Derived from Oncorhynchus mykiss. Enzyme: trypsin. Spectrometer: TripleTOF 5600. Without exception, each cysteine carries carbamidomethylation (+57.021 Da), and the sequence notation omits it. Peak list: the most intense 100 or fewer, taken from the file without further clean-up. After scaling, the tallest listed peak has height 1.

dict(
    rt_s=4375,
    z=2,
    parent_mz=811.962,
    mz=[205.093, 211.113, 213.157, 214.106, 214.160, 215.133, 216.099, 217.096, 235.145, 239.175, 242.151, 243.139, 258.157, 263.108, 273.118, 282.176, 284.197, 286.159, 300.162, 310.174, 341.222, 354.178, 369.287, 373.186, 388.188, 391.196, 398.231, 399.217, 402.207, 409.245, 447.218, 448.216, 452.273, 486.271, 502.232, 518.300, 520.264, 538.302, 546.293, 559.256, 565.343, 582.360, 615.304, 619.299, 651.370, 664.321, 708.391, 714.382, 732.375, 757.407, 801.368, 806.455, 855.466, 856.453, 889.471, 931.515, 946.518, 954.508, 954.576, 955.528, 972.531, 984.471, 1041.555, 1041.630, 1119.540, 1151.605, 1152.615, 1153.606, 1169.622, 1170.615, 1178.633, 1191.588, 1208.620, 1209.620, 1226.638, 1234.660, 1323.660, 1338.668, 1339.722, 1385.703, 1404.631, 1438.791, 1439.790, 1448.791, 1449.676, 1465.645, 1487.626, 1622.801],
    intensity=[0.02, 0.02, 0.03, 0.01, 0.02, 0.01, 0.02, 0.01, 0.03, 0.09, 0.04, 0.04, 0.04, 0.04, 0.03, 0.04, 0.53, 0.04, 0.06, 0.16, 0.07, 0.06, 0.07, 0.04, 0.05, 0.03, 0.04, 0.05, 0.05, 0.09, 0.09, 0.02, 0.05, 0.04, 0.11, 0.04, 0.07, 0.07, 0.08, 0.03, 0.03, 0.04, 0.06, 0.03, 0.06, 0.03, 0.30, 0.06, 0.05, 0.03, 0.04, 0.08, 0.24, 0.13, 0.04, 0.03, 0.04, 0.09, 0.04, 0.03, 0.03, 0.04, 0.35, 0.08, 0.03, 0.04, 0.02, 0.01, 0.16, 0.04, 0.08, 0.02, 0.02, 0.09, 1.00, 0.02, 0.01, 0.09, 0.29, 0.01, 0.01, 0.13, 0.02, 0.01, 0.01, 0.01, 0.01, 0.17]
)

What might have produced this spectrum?
  IAVIGQSVFGLEVYK, probability 99%

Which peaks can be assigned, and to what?
216.10 internal QS; 273.12 internal GQS; 284.20 b3; 310.17 y2; 391.20 internal SVFG; 409.25 y3; 582.36 b6; 651.37 y5; 708.39 y6; 855.47 y7; 955.53 b10-NH3; 1041.56 y9; 1151.61 y10-H2O; 1152.62 y10-H2O M+1; 1169.62 y10; 1208.62 y11-H2O; 1209.62 y11-NH3; 1226.64 y11; 1339.72 y12; 1438.79 y13; 1439.79 y13 M+1

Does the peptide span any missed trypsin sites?
No missed cleavages.

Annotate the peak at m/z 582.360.
The ion at m/z 582.360 is b6, corresponding to the first 6 residues (IAVIGQ), charge 1+.

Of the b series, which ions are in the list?
b3 and b6.